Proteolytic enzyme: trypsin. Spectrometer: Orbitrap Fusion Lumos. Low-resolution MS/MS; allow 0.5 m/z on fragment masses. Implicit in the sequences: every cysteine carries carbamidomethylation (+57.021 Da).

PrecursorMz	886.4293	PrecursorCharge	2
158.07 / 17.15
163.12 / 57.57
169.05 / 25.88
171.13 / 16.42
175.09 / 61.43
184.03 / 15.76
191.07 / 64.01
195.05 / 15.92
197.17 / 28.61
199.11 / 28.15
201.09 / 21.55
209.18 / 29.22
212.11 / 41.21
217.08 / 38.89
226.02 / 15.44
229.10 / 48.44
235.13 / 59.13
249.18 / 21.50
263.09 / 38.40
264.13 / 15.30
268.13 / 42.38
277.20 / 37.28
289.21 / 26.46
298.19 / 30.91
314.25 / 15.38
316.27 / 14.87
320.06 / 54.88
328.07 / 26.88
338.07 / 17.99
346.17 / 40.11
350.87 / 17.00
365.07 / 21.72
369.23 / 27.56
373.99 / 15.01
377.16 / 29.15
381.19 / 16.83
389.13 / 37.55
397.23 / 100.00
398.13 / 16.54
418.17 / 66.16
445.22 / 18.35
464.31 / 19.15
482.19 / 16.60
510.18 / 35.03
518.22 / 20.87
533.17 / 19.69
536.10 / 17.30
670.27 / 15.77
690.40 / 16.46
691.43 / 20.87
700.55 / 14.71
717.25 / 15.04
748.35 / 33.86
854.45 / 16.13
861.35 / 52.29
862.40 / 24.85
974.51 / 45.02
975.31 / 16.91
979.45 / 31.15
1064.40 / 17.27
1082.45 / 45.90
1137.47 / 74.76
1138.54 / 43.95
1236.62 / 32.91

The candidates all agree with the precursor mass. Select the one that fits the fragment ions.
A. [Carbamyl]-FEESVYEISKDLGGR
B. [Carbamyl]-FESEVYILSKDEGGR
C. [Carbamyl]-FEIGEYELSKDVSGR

The answer is B.

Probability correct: 85%
Explained peaks: {"y(1)-NH3": 158.07, "a(1)": 163.12, "y(1)": 175.09, "b(1)": 191.07, "y(3)": 289.21, "b(2)": 320.06, "b(3)-H2O": 389.13, "y(4)": 418.17, "b(4)-H2O": 518.22, "y(5)": 533.17, "b(4)": 536.10, "y(7)": 748.35, "y(8)": 861.35, "y(8) M+1": 862.40, "y(9)": 974.51, "y(10)": 1137.47, "y(10) M+1": 1138.54, "y(11)": 1236.62}